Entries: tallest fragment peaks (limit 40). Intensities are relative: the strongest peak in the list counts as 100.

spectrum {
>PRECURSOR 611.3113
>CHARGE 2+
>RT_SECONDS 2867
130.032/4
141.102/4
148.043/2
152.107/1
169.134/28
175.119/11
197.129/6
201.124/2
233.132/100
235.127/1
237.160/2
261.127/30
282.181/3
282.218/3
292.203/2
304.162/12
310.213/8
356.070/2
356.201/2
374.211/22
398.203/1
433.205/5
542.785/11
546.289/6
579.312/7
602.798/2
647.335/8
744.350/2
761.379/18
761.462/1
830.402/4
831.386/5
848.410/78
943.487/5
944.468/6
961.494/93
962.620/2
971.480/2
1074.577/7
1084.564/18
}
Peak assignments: 175.119 y1 +R, 304.162 y2 +E, 433.205 y3 +E, 546.289 y4 +L, 647.335 y5 +T, 761.379 y6 +N, 848.410 y7 +S, 961.494 y8 +L, 1074.577 y9 +I, 261.127 b2 +M(+15.99)I, 374.211 b3 +L, 744.350 y6-NH3, 830.402 y7-H2O, 831.386 y7-NH3, 943.487 y8-H2O, 944.468 y8-NH3, 197.129 b2-CH4SO, 310.213 b3-CH4SO, 356.201 b3-H2O, 233.132 a2, 579.312 prec-CH4SO^2+, 602.798 prec-NH3^2+, 201.124 internal LS
Putative peptide: M(+15.99)ILSNTLEER, 0.99
Mods: oxidation on M1
Theoretical neutral mass: 1220.6071 Da
Precursor mass error: +0.8 ppm
Protein match: Pyruvate, phosphate dikinase (PPDK, P37213)
Organism: Entamoeba histolytica

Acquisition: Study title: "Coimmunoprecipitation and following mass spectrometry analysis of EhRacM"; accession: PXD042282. Species of origin: Entamoeba histolytica HM-1:IMSS. Proteins were cut into peptides with trypsin. Instrument | Orbitrap Fusion Lumos.